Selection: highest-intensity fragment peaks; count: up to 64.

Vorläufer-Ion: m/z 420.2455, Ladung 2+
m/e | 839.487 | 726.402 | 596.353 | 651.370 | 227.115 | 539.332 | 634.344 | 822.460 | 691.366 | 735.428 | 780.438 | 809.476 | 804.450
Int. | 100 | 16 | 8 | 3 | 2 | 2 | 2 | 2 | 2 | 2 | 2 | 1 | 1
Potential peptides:
- SRGPPRGL	90%
Molecular formula: C35H62N14O10
Monoisotopic mass: 838.4773 Da
Precursor mass error: -1.1 ppm
Matched intensity: 84%
Bonds covered: 3 of 7
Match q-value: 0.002
Protein's organism: Homo sapiens
Observed mass: 838.476 Da
Explained peaks: 539.332 y5, 596.353 y6, 651.370 b6, 735.428 y7-NH3, 227.115 b2-NH3, 634.344 b6-NH3, 691.366 b7-NH3, 839.487 p

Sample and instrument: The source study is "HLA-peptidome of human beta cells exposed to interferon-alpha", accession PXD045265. Sample from Homo sapiens. HLA-I immunoprecipitation with W6/32 antibody, peptides eluted in 10% acetic acid, fractionated by RP-HPLC (odd/even pools), analysed on Ultimate 3000 RSLCnano with Fusion Lumos, C18 column, DDA, label-free. The sample: strain: ECN90 beta-cell line; material: pancreatic beta cells; treatment: interferon-alpha; fraction: even HPLC fractions pool. The peptides went into the measurement without being digested by a protease.